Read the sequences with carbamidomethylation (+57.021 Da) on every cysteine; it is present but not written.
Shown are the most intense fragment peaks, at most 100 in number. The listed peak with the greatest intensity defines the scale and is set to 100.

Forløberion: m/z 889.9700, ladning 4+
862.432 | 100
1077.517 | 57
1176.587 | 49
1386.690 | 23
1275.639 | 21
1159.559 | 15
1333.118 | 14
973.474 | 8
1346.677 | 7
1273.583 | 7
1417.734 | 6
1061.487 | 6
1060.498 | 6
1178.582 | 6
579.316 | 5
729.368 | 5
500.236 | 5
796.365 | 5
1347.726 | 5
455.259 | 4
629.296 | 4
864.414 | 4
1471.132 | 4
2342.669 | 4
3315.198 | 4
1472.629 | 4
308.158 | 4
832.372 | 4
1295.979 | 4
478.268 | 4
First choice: ETLSSGQQTQVNLASGLIAGLAAAVVSQPADTMLSK
Confidence: 0.90
Theoretical neutral mass: 3555.8454 Da
Explained intensity: 81%
Bond coverage: 12 of 35
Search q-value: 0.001
Stretches of unproven order: E1-Q10, A14-A22, S27-Q28, P29-D31, M33-K36
Marked peaks: int(QVNL) at 455.259, y4 at 478.268, b5-H2O at 500.236, y5 at 579.316, int(PADTML) at 629.296, y8 at 862.432, y9-NH3 at 973.474, b10 at 1060.498, y10 at 1077.517, b11 at 1159.559, y11 at 1176.587, b12 at 1273.583, y12 at 1275.639, y13 at 1346.677, b13 at 1386.690, y14 at 1417.734

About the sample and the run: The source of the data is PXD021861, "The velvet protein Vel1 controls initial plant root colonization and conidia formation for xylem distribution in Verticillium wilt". Origin (species): Verticillium dahliae JR2. The sample: strain: JR2; material: mycelium; medium: potato dextrose medium; time: 72 h growth; extract: GFP-Trap affinity pull-down. The peptides result from digestion with trypsin. Note that the instrument was Q Exactive HF. These are deconvoluted peaks, so an ion of higher charge, the precursor included, can appear at its 1+ m/z.